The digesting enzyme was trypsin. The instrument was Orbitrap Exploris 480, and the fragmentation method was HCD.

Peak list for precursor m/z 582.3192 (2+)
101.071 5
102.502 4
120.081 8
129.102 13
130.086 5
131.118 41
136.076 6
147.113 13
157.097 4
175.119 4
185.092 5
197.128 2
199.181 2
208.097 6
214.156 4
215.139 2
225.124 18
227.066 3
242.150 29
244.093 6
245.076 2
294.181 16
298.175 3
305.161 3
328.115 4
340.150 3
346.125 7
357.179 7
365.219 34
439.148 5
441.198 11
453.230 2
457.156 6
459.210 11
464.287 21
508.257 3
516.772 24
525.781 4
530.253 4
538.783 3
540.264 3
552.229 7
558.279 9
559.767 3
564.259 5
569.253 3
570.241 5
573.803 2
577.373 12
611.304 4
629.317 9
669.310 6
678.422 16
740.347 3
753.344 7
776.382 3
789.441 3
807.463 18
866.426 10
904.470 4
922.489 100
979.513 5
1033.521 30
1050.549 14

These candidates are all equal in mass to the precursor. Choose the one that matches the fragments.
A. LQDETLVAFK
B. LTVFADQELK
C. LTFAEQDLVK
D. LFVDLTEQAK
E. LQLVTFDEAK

LQDETLVAFK, candidate A.

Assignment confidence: high
Ions assigned: 101.07 is immonium Q; 120.08 is immonium F; 129.10 is y1-H2O; 130.09 is y1-NH3; 147.11 is y1; 197.13 is int TL-H2O; 214.16 is a2; 215.14 is int TL; 225.12 is b2-NH3; 227.07 is int DE-H2O; 242.15 is b2; 244.09 is int QD; 245.08 is int DE; 294.18 is y2; 328.12 is int DET-H2O; 340.15 is b3-NH3; 346.13 is int DET; 357.18 is b3; 365.22 is y3; 459.21 is int DETL; 464.29 is y4; 516.77 is y9-H2O++; 525.78 is y9++; 569.25 is b5-H2O; 570.24 is b5-NH3; 573.80 is prec-NH3++; 577.37 is y5; 678.42 is y6; 807.46 is y7; 922.49 is y8; 1033.52 is y9-NH3; 1050.55 is y9